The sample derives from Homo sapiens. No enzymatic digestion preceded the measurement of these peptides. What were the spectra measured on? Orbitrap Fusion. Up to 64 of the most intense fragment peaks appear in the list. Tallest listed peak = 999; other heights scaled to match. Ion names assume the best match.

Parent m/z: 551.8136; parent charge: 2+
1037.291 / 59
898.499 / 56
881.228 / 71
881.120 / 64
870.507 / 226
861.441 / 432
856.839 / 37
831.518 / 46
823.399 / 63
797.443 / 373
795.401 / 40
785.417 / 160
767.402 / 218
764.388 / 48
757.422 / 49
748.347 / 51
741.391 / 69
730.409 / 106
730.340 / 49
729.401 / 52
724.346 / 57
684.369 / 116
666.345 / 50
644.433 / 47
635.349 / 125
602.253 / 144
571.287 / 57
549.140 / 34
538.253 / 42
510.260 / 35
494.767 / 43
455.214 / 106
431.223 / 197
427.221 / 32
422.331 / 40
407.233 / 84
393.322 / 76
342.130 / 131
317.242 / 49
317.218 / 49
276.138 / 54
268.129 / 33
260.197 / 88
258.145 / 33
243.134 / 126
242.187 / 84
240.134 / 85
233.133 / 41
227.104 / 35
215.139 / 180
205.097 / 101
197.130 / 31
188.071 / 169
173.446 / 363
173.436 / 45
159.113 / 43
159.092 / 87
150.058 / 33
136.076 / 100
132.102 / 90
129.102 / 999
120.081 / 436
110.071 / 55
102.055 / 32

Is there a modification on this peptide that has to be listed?
Yes, it is modified: oxidation on M7.

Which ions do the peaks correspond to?
132.102 y1 | 260.197 y2 | 407.233 y3 | 635.349 y5 | 764.388 y6 | 861.441 y7 | 431.223 y7(2+) | 242.187 b2 | 797.443 y7-CH4SO | 102.055 immonium E

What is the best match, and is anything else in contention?
#1 KLPEDIM[Oxidation]KL | 0.99

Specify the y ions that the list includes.
y1, y2, y3, y5, y6 and y7.

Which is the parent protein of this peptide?
Interferon regulatory factor 1 (IRF1, P10914), residues 232 to 240.

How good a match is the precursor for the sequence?
The theoretical m/z is 551.8125, which gives an error of +2.1 ppm.

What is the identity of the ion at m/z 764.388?
m/z 764.388 is assigned as y6, that is, the last 6 residues (EDIMKL), charge 1+.